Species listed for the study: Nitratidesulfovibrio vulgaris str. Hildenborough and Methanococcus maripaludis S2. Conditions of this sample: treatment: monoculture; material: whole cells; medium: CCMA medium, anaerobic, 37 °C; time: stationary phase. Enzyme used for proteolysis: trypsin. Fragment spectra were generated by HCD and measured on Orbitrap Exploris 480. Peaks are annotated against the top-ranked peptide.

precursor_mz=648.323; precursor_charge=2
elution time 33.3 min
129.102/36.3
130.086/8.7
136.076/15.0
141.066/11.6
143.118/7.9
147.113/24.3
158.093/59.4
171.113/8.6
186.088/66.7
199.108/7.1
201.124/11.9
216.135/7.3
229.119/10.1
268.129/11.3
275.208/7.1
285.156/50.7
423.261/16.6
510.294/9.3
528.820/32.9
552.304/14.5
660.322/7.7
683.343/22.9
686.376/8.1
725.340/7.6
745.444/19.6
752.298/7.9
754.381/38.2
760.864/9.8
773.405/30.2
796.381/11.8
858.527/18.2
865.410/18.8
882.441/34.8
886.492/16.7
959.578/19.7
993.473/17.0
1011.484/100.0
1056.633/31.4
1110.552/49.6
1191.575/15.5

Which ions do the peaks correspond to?
| m/z | ion |
|---|---|
| 147.113 | y1 +K |
| 423.261 | y3 +YI |
| 552.304 | y4 +E |
| 683.343 | y5 +M |
| 754.381 | y6 +A |
| 882.441 | y7 +Q |
| 1011.484 | y8 +E |
| 1110.552 | y9 +V |
| 186.088 | b2 +NA |
| 285.156 | b3 +V |
| 129.102 | y1-H2O |
| 130.086 | y1-NH3 |
| 865.410 | y7-NH3 |
| 993.473 | y8-H2O |
| 268.129 | b3-NH3 |
| 158.093 | a2 |
| 143.118 | int. AV-CO |
| 171.113 | int. AV |
| 229.119 | int. VE |
| 136.076 | immonium Y |

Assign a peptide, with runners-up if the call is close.
1) NAVEQAMEYIK | high
Another precursor seems to contribute: ISKIESDLPTIDELLKK, 3+, precursor 648.04. Ions: b2 201.124, y2 275.208, y6 745.444, b7 773.405, y7 858.527, b8 886.492, y8 959.578, y9 1056.633